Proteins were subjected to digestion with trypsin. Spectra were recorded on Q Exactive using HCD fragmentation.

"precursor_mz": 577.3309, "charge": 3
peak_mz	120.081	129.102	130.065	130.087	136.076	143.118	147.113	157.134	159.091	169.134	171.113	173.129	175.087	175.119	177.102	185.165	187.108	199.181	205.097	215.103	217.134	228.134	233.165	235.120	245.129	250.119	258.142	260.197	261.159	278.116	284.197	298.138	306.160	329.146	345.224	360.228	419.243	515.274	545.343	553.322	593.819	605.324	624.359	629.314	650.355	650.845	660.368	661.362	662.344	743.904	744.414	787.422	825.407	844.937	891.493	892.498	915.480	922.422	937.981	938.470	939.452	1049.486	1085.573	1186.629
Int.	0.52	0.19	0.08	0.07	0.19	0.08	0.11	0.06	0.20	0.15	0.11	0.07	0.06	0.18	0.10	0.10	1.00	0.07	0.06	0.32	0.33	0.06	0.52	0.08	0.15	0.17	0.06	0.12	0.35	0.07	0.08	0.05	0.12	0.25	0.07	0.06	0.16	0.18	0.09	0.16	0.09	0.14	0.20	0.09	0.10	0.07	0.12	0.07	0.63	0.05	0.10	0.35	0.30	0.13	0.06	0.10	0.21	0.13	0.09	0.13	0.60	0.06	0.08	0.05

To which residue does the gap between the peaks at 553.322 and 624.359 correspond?
The gap equals 71.037 and corresponds to alanine (A), which has a residue mass of 71.037.

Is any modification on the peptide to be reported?
No modifications to list.

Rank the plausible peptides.
  LFVALTGIQYAGAHLR (firm)

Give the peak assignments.
m/z 120.081: immonium F
m/z 136.076: immonium Y
m/z 175.119: y1
m/z 233.165: a2
m/z 261.159: b2
m/z 284.197: VAL internal
m/z 360.228: b3
m/z 553.322: y5
m/z 593.819: y11++
m/z 624.359: y6
m/z 650.355: y12++
m/z 787.422: y7
m/z 915.480: y8
m/z 1085.573: y10
m/z 1186.629: y11
Likely also present: DVNYGWLMR, 2+, precursor 577.28. Ions: b2 215.103, y2 306.160, b3 329.146, y3 419.243, y4 605.324, y5 662.344, y6 825.407, y7 939.452